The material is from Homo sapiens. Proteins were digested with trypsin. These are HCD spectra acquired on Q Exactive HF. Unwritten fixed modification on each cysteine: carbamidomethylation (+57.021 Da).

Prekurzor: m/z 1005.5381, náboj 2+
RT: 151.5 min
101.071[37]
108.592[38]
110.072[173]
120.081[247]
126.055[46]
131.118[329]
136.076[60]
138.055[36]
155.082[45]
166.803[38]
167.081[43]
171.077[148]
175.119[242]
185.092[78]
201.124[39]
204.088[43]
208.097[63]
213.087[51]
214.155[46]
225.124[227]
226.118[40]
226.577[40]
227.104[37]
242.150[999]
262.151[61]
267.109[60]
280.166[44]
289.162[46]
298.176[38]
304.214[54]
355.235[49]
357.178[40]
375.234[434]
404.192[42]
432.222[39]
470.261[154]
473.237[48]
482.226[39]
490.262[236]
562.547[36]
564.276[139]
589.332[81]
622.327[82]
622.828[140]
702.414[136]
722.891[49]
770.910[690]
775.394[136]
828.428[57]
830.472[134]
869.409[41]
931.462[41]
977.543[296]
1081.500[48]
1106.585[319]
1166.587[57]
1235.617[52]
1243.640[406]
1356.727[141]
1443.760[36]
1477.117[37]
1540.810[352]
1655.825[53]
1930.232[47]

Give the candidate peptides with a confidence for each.
LQIDPSLHEFQLVDLSR 99%

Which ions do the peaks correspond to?
175.119 = y1, 262.151 = y2, 375.234 = y3, 490.262 = y4, 589.332 = y5, 702.414 = y6, 830.472 = y7, 977.543 = y8, 1106.585 = y9, 1243.640 = y10, 622.327 = y10^2, 1356.727 = y11, 1443.760 = y12, 1540.810 = y13, 770.910 = y13^2, 828.428 = y14^2, 242.150 = b2, 355.235 = b3, 470.261 = b4, 473.237 = y4-17, 225.124 = b2-17, 214.155 = a2, 167.081 = int PS-18, 185.092 = int PS, 201.124 = int SL, 213.087 = int DP, 267.109 = int HE, 280.166 = int PSL-18, 298.176 = int PSL, 357.178 = int QID, 564.276 = int PSLHE, 101.071 = imm(Q), 110.072 = imm(H), 120.081 = imm(F)